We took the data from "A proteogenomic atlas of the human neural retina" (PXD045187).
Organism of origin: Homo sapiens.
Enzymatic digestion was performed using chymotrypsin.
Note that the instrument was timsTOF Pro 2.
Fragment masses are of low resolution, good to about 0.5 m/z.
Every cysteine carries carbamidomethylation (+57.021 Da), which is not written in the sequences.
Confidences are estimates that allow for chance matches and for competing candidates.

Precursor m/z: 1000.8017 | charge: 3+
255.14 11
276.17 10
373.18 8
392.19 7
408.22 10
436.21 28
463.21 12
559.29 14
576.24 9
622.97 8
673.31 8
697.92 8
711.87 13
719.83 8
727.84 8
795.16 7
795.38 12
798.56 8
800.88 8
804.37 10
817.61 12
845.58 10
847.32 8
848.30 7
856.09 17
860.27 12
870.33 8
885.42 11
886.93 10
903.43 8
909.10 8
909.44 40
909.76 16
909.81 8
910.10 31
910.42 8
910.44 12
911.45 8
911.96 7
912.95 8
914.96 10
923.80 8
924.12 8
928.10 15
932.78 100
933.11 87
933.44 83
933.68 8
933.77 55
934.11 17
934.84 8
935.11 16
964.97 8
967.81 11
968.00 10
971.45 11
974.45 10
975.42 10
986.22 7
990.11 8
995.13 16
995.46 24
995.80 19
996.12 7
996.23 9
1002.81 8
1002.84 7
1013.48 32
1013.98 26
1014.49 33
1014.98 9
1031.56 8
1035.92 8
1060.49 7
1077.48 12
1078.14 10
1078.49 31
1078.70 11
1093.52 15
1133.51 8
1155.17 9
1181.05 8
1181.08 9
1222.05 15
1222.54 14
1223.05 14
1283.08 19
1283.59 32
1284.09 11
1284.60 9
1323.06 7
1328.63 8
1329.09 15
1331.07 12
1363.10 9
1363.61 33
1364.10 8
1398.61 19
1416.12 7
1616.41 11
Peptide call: GNTYPQWQPPAPHDPSKAAAAAADPNAAW, probability 90%
PTMs: none
Bond coverage: 11 of 28
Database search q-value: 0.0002
From protein: Far upstream element-binding protein 2 (KHSRP, Q92945)
Protein positions: 548-576
Measured neutral mass: 2999.383 Da
Order not shown by the fragments: G1-T3, P5-W7, P10-D14, P15-A21, P25-A27
Fragment matches: 276.17 is y2, 673.31 is y6, 964.97 is y20^2, 1013.48 is y21^2, 1077.48 is y22^2, 1283.59 is y25^2, 856.09 is y25^3, 910.10 is y26^3, 436.21 is b4, 847.32 is b7, 975.42 is b8, 795.38 is b14^2, 1093.52 is b21^2, 1222.05 is b24^2, 1363.61 is b27^2, 909.44 is b27^3, 1398.61 is b28^2, 932.78 is b28^3, 255.14 is b3-H2O, 408.22 is a4, 995.13 is precursor-H2O^3